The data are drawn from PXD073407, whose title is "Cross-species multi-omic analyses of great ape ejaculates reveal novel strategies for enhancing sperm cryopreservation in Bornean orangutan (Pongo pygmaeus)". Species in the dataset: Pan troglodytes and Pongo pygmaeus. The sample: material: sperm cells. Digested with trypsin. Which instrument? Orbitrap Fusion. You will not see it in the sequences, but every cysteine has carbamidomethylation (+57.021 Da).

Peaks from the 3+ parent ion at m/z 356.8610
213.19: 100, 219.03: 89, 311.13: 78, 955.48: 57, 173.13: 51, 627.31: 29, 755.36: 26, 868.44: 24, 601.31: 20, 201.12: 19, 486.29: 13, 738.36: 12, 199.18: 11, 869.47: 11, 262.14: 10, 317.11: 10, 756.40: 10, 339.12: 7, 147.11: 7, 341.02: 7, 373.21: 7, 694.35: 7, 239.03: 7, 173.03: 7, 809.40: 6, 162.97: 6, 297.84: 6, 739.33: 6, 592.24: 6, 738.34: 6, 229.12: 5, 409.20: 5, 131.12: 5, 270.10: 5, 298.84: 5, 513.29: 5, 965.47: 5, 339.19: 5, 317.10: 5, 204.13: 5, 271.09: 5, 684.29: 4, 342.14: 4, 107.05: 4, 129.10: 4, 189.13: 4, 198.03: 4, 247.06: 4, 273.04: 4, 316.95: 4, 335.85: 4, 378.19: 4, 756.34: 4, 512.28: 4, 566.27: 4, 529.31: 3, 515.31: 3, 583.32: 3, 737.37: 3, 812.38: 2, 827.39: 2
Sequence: ISLQDHLDK
Confidence: confident
Calculated mass: 1067.5611 Da
Error: +0.0 ppm
Explained intensity: 30%
Bond coverage: 8 of 8
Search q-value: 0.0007
Measured neutral mass: 1067.561 Da
Order taken from the database: none
Peak labels:
147.11,y1
262.14,y2
512.28,y4
627.31,y5
755.36,y6
868.44,y7
955.48,y8
201.12,b2
694.35,b6
738.34,y6-NH3
173.13,a2